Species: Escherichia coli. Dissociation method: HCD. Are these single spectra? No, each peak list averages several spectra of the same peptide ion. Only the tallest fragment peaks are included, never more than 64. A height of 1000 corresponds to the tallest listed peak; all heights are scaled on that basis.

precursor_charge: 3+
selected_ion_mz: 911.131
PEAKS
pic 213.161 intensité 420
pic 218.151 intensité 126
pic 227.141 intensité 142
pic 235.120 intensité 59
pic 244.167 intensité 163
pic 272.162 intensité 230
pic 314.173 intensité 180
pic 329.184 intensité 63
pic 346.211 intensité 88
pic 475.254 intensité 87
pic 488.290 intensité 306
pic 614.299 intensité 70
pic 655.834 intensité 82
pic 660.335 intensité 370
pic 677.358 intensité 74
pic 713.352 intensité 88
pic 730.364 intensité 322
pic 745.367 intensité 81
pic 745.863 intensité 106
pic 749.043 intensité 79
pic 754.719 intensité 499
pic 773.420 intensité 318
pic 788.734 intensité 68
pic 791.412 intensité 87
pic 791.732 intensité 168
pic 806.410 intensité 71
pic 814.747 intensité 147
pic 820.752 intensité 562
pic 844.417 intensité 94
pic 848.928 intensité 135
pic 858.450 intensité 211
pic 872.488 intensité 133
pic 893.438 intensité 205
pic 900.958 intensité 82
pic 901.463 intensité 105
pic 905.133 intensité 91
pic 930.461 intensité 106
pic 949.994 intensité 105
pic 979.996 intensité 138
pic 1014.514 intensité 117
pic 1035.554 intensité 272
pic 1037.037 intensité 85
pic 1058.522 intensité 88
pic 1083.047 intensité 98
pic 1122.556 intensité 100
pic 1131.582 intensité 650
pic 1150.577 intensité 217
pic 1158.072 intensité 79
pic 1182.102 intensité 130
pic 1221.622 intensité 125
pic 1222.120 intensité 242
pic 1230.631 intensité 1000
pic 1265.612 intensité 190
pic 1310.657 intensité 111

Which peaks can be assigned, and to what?
* 218.15 = y2
* 346.21 = y3
* 475.25 = y4
* 660.34 = y6
* 773.42 = y7
* 872.49 = y8
* 1035.55 = y9
* 1150.58 = y10
* 1265.61 = y11
* 949.99 = y16++
* 1014.51 = y17++
* 1083.05 = y18++
* 1131.58 = y19++
* 1182.10 = y20++
* 1230.63 = y21++
* 820.75 = y21+++
* 858.45 = y22+++
* 272.16 = b3
* 677.36 = b12++
* 791.41 = b14++
* 848.93 = b15++
* 930.46 = b16++
* 980.00 = b17++
* 329.18 = y3-NH3
* 1221.62 = y21-H2O++
* 1222.12 = y21-NH3++
* 244.17 = a3
* 905.13 = precursor-H2O+++
* 213.16 = internal VI
* 235.12 = internal PH

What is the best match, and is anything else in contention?
SALPTPHEIRNHLDDYVIGQEQAK
Chance of being right: 0.99
Other candidates: none close